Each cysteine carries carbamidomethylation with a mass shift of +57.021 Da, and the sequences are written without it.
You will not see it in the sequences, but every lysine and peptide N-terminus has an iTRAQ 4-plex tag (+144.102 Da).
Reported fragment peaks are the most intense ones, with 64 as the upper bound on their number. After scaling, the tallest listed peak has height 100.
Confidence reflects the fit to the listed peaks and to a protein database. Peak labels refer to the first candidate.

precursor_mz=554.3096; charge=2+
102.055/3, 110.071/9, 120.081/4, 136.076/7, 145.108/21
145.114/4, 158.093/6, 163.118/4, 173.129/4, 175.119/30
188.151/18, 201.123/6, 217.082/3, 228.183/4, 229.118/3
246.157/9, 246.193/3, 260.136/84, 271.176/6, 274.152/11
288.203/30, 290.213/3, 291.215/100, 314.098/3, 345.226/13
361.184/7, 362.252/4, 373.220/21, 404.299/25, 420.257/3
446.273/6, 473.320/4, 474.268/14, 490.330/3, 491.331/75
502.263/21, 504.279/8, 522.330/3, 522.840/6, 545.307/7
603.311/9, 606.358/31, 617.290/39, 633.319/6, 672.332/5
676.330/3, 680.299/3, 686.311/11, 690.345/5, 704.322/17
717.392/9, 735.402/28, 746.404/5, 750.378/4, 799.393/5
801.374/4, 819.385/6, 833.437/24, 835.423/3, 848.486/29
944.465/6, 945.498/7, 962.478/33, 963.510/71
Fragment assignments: 291.215 is y1; 260.136 is b1; 491.331 is y3; 617.290 is b4; 606.358 is y4; 848.486 is y6; 735.402 is y5; 404.299 is y2; 502.263 is b3; 145.108 is whole tag; 373.220 is b2; 704.322 is b5; 474.268 is a3; 345.226 is a2; 686.311 is b5-H2O; 717.392 is y5-H2O; 545.307 is precursor-H2O++; 201.123 is internal SI; 799.393 is b6-H2O; 173.129 is internal SI-CO; 473.320 is y3-H2O; 676.330 is a5; 102.055 is Imm-E
Candidates:
#1 DIEDSIK 0.99
Modified residues: only the fixed ones
Chemical formula: C42[13C]6H82N10[15N]2O17
Theoretical neutral mass: 1106.6063 Da
Mass error: -1.5 ppm
Cleavages seen: 6 of 6
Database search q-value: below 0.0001
From protein: Annexin A3 (Anxa3, O35639)
Protein positions: 223-229
Stretches of unproven order: none

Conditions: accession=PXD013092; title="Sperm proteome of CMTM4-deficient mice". Organism: Mus musculus. Sample conditions: material: sperm; itraq mix: Cmtm4 knockout and wild type. Enzymatic digestion was performed using trypsin. Mass spectrometer used: Q Exactive.